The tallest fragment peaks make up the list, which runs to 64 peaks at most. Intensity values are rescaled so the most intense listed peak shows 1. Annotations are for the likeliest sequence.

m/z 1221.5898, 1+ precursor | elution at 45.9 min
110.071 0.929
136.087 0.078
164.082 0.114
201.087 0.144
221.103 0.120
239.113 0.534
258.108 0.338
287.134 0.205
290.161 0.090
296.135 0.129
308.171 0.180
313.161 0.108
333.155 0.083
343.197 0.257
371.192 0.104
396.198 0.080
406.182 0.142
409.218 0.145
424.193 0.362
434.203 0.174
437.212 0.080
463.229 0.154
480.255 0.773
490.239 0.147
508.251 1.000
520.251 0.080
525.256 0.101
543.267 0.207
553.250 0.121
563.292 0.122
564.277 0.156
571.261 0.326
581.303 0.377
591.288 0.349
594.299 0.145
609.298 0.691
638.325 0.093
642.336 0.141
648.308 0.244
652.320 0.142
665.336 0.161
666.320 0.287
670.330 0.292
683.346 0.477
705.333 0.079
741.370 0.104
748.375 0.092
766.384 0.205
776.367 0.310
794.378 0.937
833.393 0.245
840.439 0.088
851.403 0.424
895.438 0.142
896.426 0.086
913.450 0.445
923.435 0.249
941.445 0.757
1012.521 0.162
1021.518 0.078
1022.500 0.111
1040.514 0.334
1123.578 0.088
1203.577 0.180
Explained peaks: immonium H at 110.071 | b2 at 201.087 | HT-H2O internal at 221.103 | HT internal at 239.113 | b3 at 258.108 | TGQ internal at 287.134 | HTG internal at 296.135 | GIH internal at 308.171 | GQF internal at 333.155 | a4 at 343.197 | b4 at 371.192 | GIHT internal at 409.218 | HTGQ internal at 424.193 | TGQF internal at 434.203 | EGIH internal at 437.212 | a5 at 480.255 | b5-H2O at 490.239 | b5 at 508.251 | a6 at 581.303 | b6-H2O at 591.288 | b6 at 609.298 | a7 at 638.325 | b7-H2O at 648.308 | b7 at 666.320 | a8 at 766.384 | b8-H2O at 776.367 | b8 at 794.378 | y7-H2O at 833.393 | y7 at 851.403 | a9 at 913.450 | b9-H2O at 923.435 | b9 at 941.445 | a10 at 1012.521 | y9 at 1021.518 | b10-H2O at 1022.500 | b10 at 1040.514 | p-H2O at 1203.577
Ranked matches:
1. AEGIHTGQFVY (99%)
Modifications: none | Calculated mass: 1220.5826 Da | Error: -0.1 ppm | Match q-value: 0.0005 | Organism: Homo sapiens | Measured neutral mass: 1220.583 Da

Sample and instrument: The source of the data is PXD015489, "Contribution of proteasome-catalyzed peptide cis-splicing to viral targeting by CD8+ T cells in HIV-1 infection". The sample was obtained from Homo sapiens. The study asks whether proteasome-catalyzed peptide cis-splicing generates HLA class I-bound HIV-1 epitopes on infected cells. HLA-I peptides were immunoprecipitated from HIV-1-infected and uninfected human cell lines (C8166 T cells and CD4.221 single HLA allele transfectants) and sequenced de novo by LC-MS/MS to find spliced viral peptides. Recorded for this sample: strain: C8166; material: T cell line cells; treatment: uninfected; extract: HLA class I-bound peptides (W6/32 immunoprecipitation). Was there a digestion step? No, the peptides were measured without protease treatment. Acquisition was done on Orbitrap Fusion Lumos.